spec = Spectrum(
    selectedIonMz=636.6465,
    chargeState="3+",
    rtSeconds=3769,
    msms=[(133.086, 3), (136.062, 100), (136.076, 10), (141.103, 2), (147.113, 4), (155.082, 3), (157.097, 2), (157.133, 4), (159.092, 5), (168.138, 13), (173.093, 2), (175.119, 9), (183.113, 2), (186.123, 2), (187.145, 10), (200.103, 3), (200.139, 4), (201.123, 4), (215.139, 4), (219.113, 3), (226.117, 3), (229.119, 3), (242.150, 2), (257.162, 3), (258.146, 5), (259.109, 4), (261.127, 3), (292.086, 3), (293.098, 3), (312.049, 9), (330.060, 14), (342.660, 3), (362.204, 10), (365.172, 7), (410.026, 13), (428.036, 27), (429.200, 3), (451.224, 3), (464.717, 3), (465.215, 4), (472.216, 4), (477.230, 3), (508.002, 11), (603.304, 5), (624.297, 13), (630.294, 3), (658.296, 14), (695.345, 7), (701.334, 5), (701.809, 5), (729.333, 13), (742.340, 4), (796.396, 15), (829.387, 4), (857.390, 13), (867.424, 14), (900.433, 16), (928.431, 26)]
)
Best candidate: DREAWAQAIATAFDSQK
Certainty: very strong
Mods: none | Theoretical neutral mass: 1906.9173 Da | Matched intensity: 36% | Backbone bonds with an ion: 11 of 16 | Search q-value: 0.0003 | Observed mass: 1906.918 Da | Stretches of unproven order: D1-A4, A10-T11, S15-Q16
Identified fragments: 147.113 y1, 159.092 W immonium, 173.093 y3-NH3^2, 257.162 y2-H2O, 258.146 y2-NH3, 362.204 y3, 365.172 b6^2, 429.200 b7^2, 464.717 b8^2, 465.215 b8^2 isotope, 472.216 b4, 477.230 y4, 624.297 y5, 658.296 b5, 695.345 y6, 701.334 a6, 729.333 b6, 857.390 b7, 867.424 y8, 900.433 a8, 928.431 b8

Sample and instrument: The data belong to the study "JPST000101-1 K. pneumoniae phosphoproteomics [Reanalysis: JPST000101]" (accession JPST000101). This sample is of Klebsiella pneumoniae origin. The sample: extract: phosphopeptide enrichment. The peptides come from proteins digested with trypsin. Measured on TripleTOF 5600.